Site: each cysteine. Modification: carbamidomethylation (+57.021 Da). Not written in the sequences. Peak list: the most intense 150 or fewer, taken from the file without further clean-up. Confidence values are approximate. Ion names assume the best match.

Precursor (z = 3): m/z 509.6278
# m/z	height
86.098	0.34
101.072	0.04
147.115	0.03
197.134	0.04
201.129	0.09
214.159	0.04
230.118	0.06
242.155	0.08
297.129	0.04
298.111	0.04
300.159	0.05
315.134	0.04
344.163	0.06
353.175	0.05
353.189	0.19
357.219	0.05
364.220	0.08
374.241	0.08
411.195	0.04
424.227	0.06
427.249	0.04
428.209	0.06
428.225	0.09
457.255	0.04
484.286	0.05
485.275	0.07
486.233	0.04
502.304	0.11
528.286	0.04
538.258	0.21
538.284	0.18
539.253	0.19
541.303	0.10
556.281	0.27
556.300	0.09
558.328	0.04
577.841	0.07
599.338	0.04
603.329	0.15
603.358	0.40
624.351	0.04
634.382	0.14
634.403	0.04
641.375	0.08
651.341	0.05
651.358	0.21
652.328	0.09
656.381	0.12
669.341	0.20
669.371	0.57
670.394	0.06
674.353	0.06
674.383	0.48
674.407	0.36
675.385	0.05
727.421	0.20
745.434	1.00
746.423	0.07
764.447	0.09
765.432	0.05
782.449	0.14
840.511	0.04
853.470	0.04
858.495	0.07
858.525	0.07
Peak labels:
Imm-L/I: 86.098
a1: 101.072
y1: 147.115
a2: 214.159
internal TQ: 230.118
b2: 242.155
internal ADI: 300.159
internal QAD: 315.134
internal TQN: 344.163
b3-NH3: 353.175
y3-NH3: 357.219
y3: 374.241
b4-NH3: 424.227
y4-NH3: 485.275
y4: 502.304
a5: 528.286
b5-H2O: 538.258
b5-NH3: 539.253
b5: 556.281
y5: 603.358
b6-H2O: 651.341
b6-NH3: 652.328
y6-H2O: 656.381
b6: 669.371
y6: 674.383
y6 iso1: 675.385
y7-H2O: 727.421
y7: 745.434
b7-H2O: 764.447
b7-NH3: 765.432
b7: 782.449
y8-H2O: 840.511
b8: 853.470
y8: 858.495
Sequence: QLQADILAATQNLK (very high, 99%)
Calculated mass: 1525.8464 Da
Mass error: +9.9 ppm
Intensity explained: 65%
Cleavages seen: 9 of 13
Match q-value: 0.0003
Residues the ladder does not order: Q1-L2, Q3-D5, N12-L13

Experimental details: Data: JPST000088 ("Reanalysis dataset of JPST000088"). The sample was obtained from Homo sapiens. Enzymatic digestion was performed using trypsin. The instrument was TripleTOF 5600.